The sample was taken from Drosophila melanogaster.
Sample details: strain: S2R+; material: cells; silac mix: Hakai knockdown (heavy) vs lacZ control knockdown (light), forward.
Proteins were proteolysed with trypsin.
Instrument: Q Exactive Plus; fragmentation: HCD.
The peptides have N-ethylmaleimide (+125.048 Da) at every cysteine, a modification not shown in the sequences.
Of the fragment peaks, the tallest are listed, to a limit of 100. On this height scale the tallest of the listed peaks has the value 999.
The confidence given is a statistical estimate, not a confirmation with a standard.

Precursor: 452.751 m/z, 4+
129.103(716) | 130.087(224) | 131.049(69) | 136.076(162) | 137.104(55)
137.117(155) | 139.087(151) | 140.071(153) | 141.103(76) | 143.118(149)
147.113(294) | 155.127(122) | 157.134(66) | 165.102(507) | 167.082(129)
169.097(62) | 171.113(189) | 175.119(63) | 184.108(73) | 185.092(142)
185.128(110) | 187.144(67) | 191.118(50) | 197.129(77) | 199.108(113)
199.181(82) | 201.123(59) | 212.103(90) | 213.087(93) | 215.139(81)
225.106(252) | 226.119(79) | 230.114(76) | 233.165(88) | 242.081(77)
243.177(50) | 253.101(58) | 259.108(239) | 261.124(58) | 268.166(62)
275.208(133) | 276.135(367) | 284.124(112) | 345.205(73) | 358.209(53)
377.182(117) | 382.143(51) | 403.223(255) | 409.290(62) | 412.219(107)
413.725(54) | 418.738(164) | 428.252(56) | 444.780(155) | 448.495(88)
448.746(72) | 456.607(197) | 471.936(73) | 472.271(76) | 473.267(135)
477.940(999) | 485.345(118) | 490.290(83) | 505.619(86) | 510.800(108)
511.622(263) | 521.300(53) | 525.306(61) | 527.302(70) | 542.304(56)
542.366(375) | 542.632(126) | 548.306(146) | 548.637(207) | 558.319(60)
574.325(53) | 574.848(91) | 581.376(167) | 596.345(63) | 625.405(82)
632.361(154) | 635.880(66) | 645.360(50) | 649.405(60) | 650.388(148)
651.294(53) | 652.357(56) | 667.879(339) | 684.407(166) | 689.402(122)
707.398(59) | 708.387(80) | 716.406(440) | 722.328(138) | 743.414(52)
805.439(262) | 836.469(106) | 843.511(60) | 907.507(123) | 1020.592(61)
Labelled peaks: 129.103 y1-H2O+; 130.087 y1-NH3+; 147.113 y1+; 243.177 y4++; 259.108 b2-NH3+; 268.166 int. GPL; 275.208 y2+; 276.135 b2+; 284.124 int. PAD; 345.205 y6++; 377.182 b3+; 412.219 int. PADK; 418.738 y7++; 428.252 int. ADKL; 448.495 prec-NH3++++; 448.746 prec-NH3++++ iso1; 477.940 y13+++; 485.345 y4+; 510.800 y9++; 511.622 y14+++; 525.306 int. PADKL; 542.366 y5+; 574.848 y10++; 596.345 int. PADKLA; 625.405 y6-CH4SO+; 632.361 y11++; 635.880 y12-CH4SO++; 667.879 y12++; 684.407 y13-CH4SO++; 689.402 y6+; 707.398 y13-H2O++; 716.406 y13++; 836.469 y7+; 843.511 y8-CH4SO+; 907.507 y8+; 1020.592 y9+
What it could be:
- FQTPADKLAFM(ox)GPLKK | 0.99
Elemental formula: C84H134N20O22S
Monoisotopic mass: 1806.9702 Da
Explained intensity: 49%
Backbone bonds with an ion: 13 of 15